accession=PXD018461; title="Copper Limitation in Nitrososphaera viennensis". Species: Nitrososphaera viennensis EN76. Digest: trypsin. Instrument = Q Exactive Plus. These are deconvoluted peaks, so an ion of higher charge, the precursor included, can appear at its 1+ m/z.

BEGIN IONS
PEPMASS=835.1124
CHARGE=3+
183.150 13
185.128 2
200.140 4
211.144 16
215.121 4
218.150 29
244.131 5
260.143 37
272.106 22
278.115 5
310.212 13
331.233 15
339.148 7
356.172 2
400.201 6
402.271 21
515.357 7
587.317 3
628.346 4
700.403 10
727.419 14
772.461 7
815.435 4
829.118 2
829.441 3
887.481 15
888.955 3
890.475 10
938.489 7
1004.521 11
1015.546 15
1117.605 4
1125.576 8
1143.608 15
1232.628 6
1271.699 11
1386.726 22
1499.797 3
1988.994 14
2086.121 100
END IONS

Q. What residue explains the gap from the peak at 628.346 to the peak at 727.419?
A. Peak-to-peak difference 99.073; matches valine (V), residue mass 99.068.

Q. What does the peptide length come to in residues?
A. Residues: 22.

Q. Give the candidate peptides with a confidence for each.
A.
  GTMKPIVYNIDKQQDQEIALAK	99%

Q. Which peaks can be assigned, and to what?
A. 183.150 (internal PI-CO), 185.128 (internal IA), 200.140 (y2-H2O), 211.144 (internal PI), 218.150 (y2), 244.131 (internal DK), 260.143 (internal MK), 272.106 (b3-H2O), 278.115 (internal YN), 310.212 (internal PIV), 331.233 (y3), 400.201 (b4-H2O), 402.271 (y4), 515.357 (y5), 587.317 (internal PIVYN), 628.346 (b6), 700.403 (internal PIVYNI), 727.419 (b7), 772.461 (y7), 829.118 (p-H2O+++), 829.441 (p-NH3+++), 887.481 (y8), 888.955 (y15++), 890.475 (b8), 938.489 (y16++), 1004.521 (b9), 1015.546 (y9), 1117.605 (b10), 1125.576 (y10-H2O), 1143.608 (y10), 1232.628 (b11), 1271.699 (y11), 1386.726 (y12), 1499.797 (y13), 1988.994 (b17), 2086.121 (y18)

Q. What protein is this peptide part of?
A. Adenosylhomocysteinase (ahcY1, A0A060HIF9), residues 384 to 405.

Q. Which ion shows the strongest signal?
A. m/z 2086.121 is labelled y18, which refers to the last 18 residues (PIVYNIDKQQDQEIALAK), charge 1+.

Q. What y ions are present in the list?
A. y2, y3, y4, y5, y7, y8, y9, y10, y11, y12, y13, y15, y16 and y18.